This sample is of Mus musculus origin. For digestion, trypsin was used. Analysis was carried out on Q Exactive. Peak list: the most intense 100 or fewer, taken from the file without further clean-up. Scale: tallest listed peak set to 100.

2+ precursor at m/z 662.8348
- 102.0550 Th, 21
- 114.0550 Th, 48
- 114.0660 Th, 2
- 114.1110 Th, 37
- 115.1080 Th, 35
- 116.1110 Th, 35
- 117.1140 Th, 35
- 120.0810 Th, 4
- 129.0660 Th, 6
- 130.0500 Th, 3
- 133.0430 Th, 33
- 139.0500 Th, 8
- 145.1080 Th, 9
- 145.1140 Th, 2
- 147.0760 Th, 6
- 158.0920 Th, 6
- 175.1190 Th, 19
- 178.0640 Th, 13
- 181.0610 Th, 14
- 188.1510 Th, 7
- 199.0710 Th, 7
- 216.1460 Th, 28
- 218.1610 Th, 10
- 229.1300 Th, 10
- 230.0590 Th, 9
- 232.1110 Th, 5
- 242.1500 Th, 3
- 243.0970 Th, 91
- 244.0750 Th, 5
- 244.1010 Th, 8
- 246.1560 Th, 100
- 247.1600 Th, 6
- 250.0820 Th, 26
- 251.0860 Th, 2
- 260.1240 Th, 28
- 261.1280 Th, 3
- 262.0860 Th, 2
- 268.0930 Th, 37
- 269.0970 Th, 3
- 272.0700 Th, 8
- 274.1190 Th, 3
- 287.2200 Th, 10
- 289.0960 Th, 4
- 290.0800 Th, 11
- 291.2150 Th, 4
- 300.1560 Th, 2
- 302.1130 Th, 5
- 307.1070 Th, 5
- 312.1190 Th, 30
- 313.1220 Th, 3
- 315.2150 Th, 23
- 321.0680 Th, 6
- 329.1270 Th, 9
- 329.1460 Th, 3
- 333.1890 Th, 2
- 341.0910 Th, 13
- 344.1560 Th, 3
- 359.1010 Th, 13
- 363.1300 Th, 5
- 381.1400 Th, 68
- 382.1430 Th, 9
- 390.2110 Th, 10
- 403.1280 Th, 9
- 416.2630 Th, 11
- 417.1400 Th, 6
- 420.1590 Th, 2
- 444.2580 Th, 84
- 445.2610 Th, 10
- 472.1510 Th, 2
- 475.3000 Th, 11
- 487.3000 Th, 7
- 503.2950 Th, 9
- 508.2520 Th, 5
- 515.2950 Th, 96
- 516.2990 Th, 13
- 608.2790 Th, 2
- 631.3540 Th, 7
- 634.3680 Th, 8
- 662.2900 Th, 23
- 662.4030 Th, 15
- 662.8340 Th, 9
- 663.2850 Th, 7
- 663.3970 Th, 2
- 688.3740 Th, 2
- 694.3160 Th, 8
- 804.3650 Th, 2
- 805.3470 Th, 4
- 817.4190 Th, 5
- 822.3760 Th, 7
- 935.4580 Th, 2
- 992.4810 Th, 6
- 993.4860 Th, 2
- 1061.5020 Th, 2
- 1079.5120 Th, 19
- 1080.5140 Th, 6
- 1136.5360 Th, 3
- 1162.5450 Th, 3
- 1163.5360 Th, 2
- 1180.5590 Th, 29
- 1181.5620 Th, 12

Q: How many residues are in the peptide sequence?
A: The peptide has 11 residues.

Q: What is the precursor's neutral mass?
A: The neutral mass is 1323.655 Da, from (m/z − 1.00728) × 2.

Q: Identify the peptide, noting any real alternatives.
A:
* [iTRAQ4plex]-TSGLQGEFDAR 99%

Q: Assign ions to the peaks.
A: 102.0550 = imm E; 114.1110 = tag reporter; 115.1080 = tag reporter; 116.1110 = tag reporter; 117.1140 = tag reporter; 120.0810 = imm F; 145.1080 = intact tag; 158.0920 = y1-NH3+; 175.1190 = y1+; 218.1610 = a1+; 229.1300 = y2-NH3+; 246.1560 = b1+; 247.1600 = b1+ isotope; 333.1890 = b2+; 344.1560 = y3-NH3+; 390.2110 = b3+; 475.3000 = a4+; 503.2950 = b4+; 508.2520 = y4+; 631.3540 = b5+; 662.8340 = prec++; 688.3740 = b6+; 694.3160 = y6+; 804.3650 = y7-H2O+; 805.3470 = y7-NH3+; 817.4190 = b7+; 822.3760 = y7+; 935.4580 = y8+; 992.4810 = y9+; 993.4860 = y9+ isotope; 1061.5020 = b9-H2O+; 1079.5120 = b9+; 1080.5140 = b9+ isotope

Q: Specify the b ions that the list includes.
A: b1, b2, b3, b4, b5, b6, b7 and b9.

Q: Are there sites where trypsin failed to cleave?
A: Count: 0.